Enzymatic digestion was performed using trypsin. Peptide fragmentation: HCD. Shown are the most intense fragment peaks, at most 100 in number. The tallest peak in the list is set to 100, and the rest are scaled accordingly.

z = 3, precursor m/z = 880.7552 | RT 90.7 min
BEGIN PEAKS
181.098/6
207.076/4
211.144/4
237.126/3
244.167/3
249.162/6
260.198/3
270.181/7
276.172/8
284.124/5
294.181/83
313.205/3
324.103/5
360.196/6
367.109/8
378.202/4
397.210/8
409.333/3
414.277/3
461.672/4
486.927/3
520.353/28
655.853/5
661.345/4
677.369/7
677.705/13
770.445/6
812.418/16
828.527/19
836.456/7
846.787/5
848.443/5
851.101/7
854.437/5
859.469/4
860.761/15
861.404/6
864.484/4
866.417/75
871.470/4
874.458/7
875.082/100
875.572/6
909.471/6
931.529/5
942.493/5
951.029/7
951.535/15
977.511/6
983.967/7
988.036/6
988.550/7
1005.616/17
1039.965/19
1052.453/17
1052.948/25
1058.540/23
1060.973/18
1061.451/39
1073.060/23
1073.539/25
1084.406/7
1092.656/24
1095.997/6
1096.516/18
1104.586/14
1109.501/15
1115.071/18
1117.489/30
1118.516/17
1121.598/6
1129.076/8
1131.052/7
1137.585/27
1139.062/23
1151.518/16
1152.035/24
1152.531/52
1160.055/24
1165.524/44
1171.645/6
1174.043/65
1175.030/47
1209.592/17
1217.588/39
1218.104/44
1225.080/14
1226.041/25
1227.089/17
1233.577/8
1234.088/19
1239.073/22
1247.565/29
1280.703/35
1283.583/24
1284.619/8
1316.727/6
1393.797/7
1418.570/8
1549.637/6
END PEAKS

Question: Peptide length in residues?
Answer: Its length is 21 residues.

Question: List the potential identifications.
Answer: [+43.0058]-YC[+57.0215]EDESRTYLGMSTLRDLIFK (near certain)

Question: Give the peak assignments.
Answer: 207.076 [b1], 276.172 [y2-18], 294.181 [y2], 360.196 [int TYL-18], 367.109 [b2], 378.202 [int TYL], 520.353 [y4], 875.082 [precursor-17^3+], 942.493 [y16-17^2+], 951.029 [y16^2+], 951.535 [y16^2+ isotope], 1005.616 [y8], 1052.453 [b17-17^2+], 1052.948 [b17-17^2+ isotope], 1060.973 [b17^2+], 1073.060 [y18^2+], 1084.406 [b8], 1092.656 [y9], 1117.489 [b18^2+], 1129.076 [y19-17^2+], 1137.585 [y19^2+], 1165.524 [b19-17^2+], 1174.043 [b19^2+], 1217.588 [y20^2+], 1239.073 [b20-17^2+], 1247.565 [b20^2+], 1280.703 [y11], 1393.797 [y12]

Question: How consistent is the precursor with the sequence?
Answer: +3.0 ppm, based on a calculated m/z of 880.7526.

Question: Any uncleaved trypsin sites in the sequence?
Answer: 2, namely after R7 and R16.

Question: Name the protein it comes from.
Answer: Symplekin (SYMPK, Q92797), residues 685 to 705.

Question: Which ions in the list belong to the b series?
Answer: b1, b2, b8, b17, b18, b19 and b20.